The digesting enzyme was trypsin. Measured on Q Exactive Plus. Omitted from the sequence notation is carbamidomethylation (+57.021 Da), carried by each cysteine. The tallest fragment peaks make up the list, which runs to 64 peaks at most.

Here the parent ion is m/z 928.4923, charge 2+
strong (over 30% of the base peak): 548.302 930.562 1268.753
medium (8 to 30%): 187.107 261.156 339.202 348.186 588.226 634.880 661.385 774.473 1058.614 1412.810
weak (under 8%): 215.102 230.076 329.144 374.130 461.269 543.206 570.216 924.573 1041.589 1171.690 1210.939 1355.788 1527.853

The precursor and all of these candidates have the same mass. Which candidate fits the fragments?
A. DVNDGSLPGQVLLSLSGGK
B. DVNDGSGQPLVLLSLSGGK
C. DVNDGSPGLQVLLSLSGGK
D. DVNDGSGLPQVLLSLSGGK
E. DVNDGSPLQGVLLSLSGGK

DVNDGSPLQGVLLSLSGGK (E). How many b and y ions does each candidate match? 15 for A, 14 for B, 15 for C, 14 for D and 17 for E.

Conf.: 0.99
Ion assignments:
- y3, 261.16
- y4, 348.19
- y5, 461.27
- y6, 548.30
- y7, 661.39
- y8, 774.47
- y10, 930.56
- y11, 1058.61
- y12, 1171.69
- y13, 1268.75
- y13²⁺, 634.88
- y14, 1355.79
- y15, 1412.81
- y16, 1527.85
- b2, 215.10
- b3, 329.14
- b6, 588.23
- y11-NH3, 1041.59
- b6-H2O, 570.22
- a2, 187.11
- internal ND, 230.08
- internal PLQ, 339.20
- internal NDGS, 374.13